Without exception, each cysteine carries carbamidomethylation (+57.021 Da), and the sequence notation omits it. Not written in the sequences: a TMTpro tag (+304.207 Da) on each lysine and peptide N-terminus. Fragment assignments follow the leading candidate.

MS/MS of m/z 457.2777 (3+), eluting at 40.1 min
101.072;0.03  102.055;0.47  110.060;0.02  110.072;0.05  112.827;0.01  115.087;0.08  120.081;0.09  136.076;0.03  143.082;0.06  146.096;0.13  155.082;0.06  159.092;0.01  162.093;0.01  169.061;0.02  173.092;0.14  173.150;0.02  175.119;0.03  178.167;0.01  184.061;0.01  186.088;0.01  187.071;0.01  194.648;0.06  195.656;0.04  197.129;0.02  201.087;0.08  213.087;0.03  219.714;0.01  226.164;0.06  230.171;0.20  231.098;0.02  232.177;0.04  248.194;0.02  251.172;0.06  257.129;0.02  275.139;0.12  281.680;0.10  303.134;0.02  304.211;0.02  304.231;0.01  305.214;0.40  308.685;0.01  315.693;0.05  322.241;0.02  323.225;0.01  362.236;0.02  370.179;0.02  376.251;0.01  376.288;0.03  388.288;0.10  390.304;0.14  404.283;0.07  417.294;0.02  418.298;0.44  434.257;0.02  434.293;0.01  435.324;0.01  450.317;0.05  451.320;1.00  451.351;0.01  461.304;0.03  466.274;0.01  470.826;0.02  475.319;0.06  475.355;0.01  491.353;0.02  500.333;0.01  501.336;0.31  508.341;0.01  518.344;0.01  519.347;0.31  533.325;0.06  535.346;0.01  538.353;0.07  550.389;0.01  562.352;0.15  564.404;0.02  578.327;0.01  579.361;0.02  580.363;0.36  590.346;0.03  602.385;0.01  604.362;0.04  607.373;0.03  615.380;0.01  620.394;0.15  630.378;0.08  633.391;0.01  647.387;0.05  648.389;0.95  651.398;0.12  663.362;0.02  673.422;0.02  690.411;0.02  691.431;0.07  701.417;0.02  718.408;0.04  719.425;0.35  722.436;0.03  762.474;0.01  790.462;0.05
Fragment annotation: y1 451.320 | y1^2 226.164 | y2 580.363 | y3 651.398 | y4 722.436 | b1 418.298 | b2 519.347 | b3 648.389 | b4 719.425 | b5 790.462 | y1-NH3 434.293 | y2-H2O 562.352 | y2-H2O^2 281.680 | y3-H2O 633.391 | b2-H2O 501.336 | b3-H2O 630.378 | b4-H2O 701.417 | a1 390.304 | a2 491.353 | a3 620.394 | a4 691.431 | int AA-CO 115.087 | int AA 143.082 | int EA-CO 173.092 | int EA 201.087 | int TE-H2O 213.087 | int TE 231.098 | immonium E 102.055 | cleaved tag 305.214
Suggested sequence: LTEAAEK
How sure: 98%
PTMs: only the fixed ones | Calculated mass: 1368.8110 Da | Mass error: +0.2 ppm | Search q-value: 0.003 | Precursor neutral mass: 1368.811 Da | Residues the ladder does not order: none

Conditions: Taxonomy: Arabidopsis thaliana. Sample details: material: seedlings; medium: MS solid medium. Protein digestion was performed with trypsin. Acquired on Q Exactive HF with HCD.